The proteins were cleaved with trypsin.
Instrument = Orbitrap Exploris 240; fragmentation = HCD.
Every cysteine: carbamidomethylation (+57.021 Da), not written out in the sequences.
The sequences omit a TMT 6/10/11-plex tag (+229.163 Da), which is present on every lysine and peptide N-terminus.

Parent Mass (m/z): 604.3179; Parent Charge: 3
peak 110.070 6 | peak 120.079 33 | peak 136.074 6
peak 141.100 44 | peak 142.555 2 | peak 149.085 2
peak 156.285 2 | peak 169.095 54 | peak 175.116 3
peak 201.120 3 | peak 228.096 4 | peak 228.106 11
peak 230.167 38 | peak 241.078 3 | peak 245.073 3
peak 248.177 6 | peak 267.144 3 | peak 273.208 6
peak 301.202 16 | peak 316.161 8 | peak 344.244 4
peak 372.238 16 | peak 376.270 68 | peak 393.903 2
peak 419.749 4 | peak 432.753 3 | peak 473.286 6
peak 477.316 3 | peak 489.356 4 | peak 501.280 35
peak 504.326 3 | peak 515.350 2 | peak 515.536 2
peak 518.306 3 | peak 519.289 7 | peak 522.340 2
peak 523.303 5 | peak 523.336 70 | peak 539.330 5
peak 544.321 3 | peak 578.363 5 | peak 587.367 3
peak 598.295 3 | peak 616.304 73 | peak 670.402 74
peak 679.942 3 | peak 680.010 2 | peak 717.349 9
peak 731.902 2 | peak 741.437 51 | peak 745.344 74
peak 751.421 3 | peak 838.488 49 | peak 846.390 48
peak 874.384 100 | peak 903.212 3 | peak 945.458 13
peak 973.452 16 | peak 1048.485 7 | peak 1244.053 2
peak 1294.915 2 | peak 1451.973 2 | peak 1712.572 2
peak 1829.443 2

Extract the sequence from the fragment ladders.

Precursor record: m/z 604.3179 | charge 3+ | neutral mass 1809.932 Da.

y series (read from the C-terminus; start 19.018, water plus a proton):
y1 376.270: +357.252 = K(+229.16)
y2 523.336: +147.066 = F
y3 670.402: +147.066 = F
y4 741.437: +71.035 = A
y5 838.488: +97.051 = P
Intact peptide (MH+) less the final y ion: 972.45 = a stretch of undetermined residues

b ions: N-terminus first, starting mass one proton (1.007):
b1 301.202: +300.195 = A with the terminal +229.16
b2 372.238: +71.036 = A
b3 501.280: +129.042 = E
b4 616.304: +115.024 = D
b5 745.344: +129.040 = E
b6 874.384: +129.040 = E
b7 973.452: +99.068 = V

The peptide that matches is AAEDEEVPAFFK, with a calculated mass of 1809.955 Da.

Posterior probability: 0.99
Labelled peaks: 376.270 y1, 523.336 y2, 670.402 y3, 741.437 y4, 838.488 y5, 419.749 y5(2+), 301.202 b1, 372.238 b2, 501.280 b3, 616.304 b4, 745.344 b5, 874.384 b6, 973.452 b7, 598.295 b4-18, 273.208 a1, 344.244 a2, 473.286 a3, 717.349 a5, 846.390 a6, 945.458 a7, 141.100 int PA-28, 169.095 int PA, 245.073 int ED, 316.161 int PAF, 120.079 imm. F, 230.167 whole tag